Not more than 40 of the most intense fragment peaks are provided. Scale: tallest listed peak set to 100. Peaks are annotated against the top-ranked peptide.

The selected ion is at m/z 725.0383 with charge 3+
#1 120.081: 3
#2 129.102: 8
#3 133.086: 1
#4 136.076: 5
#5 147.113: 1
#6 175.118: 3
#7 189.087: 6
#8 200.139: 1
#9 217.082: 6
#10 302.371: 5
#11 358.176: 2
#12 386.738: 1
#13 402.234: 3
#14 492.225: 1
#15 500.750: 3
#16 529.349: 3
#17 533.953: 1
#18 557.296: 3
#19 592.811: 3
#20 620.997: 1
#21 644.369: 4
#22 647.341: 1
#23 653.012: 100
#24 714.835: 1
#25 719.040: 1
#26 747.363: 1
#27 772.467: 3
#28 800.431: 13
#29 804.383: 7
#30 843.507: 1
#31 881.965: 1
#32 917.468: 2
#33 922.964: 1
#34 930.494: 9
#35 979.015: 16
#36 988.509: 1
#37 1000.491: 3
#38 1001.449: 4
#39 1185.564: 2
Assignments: 175.118 (y1), 529.349 (y4), 644.369 (y5), 772.467 (y6), 386.738 (y6²⁺), 843.507 (y7), 800.431 (y14²⁺), 881.965 (y15²⁺), 930.494 (y16²⁺), 979.015 (y17²⁺), 653.012 (y17³⁺), 217.082 (b2), 189.087 (a2), 719.040 (precursor-H2O³⁺), 358.176 (internal-PPY), 136.076 (Imm-Y)
Leading candidate: SEPPYPQEMSALAKDLIQR (confidence 0.99)
Theoretical neutral mass: 2172.0885 Da
Precursor error: +2.1 ppm
Explained intensity: 74%
From protein: Ribosomal protein S6 kinase alpha-5 (RPS6KA5, O75582)
Precursor neutral mass: 2172.093 Da
Order not shown by the fragments: S1-E2, P6-L12, L16-Q18

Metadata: Taxon: Homo sapiens. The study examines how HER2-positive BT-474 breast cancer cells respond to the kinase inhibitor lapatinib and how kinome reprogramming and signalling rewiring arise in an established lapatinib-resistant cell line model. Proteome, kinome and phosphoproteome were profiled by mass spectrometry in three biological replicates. Experimental condition: material: cultured breast cancer cells. Peptides were generated by digestion with trypsin. The data were collected using HCD fragmentation.